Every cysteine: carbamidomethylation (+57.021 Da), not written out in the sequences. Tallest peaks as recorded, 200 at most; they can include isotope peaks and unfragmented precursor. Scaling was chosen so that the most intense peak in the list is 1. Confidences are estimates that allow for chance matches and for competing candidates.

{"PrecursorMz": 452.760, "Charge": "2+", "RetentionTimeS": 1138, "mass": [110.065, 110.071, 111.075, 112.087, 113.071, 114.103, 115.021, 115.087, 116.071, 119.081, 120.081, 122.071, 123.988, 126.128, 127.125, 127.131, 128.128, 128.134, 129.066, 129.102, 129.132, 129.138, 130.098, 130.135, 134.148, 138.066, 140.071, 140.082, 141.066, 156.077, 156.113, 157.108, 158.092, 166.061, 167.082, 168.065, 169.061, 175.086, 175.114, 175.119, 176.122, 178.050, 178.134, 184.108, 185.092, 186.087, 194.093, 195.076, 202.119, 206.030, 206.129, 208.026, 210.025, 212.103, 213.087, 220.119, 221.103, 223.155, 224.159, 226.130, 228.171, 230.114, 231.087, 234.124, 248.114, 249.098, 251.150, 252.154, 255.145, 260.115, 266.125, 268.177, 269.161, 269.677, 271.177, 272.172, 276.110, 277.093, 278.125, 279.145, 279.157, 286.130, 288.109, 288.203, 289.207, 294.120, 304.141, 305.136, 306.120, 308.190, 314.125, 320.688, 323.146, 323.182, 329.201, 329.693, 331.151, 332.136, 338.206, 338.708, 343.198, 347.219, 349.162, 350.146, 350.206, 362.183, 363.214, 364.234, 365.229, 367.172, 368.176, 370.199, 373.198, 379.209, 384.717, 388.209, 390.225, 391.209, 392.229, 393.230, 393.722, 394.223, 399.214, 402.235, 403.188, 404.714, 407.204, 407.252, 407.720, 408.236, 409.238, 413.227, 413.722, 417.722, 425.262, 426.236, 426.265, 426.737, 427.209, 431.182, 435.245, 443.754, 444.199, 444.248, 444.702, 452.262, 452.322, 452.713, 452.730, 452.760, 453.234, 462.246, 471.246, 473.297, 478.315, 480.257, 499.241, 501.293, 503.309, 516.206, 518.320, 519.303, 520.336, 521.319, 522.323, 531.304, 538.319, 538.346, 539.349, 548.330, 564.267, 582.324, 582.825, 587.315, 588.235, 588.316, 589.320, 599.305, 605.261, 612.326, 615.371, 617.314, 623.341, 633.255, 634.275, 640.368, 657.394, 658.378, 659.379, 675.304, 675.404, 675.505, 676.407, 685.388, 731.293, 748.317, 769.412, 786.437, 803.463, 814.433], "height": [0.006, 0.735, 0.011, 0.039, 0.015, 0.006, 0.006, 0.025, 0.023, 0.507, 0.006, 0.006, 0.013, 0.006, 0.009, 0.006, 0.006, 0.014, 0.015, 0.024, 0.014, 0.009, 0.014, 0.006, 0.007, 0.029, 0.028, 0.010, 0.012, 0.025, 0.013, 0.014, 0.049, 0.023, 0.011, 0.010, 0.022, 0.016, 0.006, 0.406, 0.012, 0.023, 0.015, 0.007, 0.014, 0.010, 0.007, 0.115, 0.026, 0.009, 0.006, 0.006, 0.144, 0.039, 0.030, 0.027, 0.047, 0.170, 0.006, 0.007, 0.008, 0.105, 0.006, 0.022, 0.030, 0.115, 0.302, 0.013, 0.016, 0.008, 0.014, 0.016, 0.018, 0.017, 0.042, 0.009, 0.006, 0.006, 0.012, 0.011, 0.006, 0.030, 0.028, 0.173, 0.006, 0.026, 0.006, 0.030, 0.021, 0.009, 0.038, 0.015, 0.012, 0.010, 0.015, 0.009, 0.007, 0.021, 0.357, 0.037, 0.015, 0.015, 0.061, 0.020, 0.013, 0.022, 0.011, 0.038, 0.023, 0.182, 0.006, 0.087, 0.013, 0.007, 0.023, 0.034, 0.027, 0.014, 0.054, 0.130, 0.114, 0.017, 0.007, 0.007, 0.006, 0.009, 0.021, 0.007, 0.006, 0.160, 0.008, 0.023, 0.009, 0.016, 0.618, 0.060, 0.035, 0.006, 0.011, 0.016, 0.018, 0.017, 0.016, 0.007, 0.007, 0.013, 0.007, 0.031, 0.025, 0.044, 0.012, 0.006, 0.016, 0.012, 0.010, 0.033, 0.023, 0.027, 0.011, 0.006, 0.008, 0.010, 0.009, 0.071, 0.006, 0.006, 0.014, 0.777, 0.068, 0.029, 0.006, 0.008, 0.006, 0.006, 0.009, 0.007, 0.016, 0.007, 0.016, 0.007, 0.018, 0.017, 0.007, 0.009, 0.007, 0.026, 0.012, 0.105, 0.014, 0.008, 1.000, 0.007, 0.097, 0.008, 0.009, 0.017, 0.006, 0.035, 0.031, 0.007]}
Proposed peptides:
  TQHLHLR: 99%
Molecular formula: C39H65N15O10
Theoretical neutral mass: 903.5039 Da
Explained intensity: 68%
Bond coverage: 6 of 6
From protein: Leukotriene A-4 hydrolase (Lta4h, P24527)
Taxon: Mus musculus
Annotation: 110.071 imm(H) | 111.075 imm(H) isotope | 112.087 imm(R-NH3) | 157.108 y1-H2O | 158.092 y1-NH3 | 175.119 y1 | 176.122 y1 isotope | 202.119 a2 | 212.103 b2-H2O | 213.087 b2-NH3 | 223.155 internal HL-CO | 224.159 internal HL-CO isotope | 230.114 b2 | 251.150 internal HL | 252.154 internal HL isotope | 266.125 internal QH | 269.677 y4^2 | 271.177 y2-NH3 | 288.203 y2 | 289.207 y2 isotope | 329.693 y5-NH3^2 | 338.206 y5^2 | 338.708 y5^2 isotope | 349.162 b3-H2O | 350.146 b3-NH3 | 364.234 internal LHL | 367.172 b3 | 368.176 b3 isotope | 379.209 internal QHL | 388.209 internal HLH | 393.722 y6-NH3^2 | 394.223 y6-NH3^2 isotope | 402.235 y6^2 | 407.252 y3-H2O | 408.236 y3-NH3 | 409.238 y3-NH3 isotope | 425.262 y3 | 426.265 y3 isotope | 443.754 precursor-H2O^2 | 444.248 precursor-NH3^2 | 452.262 a4 | 452.760 precursor^2 | 462.246 b4-H2O | 480.257 b4 | 501.293 internal HLHL | 520.336 y4-H2O | 521.319 y4-NH3 | 522.323 y4-NH3 isotope | 538.346 y4 | 539.349 y4 isotope | 589.320 a5 | 599.305 b5-H2O | 617.314 b5 | 658.378 y5-NH3 | 659.379 y5-NH3 isotope | 675.404 y5 | 676.407 y5 isotope | 786.437 y6-NH3 | 803.463 y6

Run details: Organisms in this study: Acyrthosiphon pisum and Mus musculus. Conditions of this sample: material: tissue membrane protein fraction (pooled TMT mix of six tissues); tmt channels: kidney, heart, brain, liver, brown adipose tissue, white adipose tissue (2 replicates each), tissue mixture; extract: SDC-ACE enriched de-palmitoylated peptides; method: TMTpro labelling, high pH RP fractionation, Orbitrap Exploris 480, HCD; fraction: high pH fraction 03. Enzymatic digestion was performed using trypsin. Fragmentation by HCD.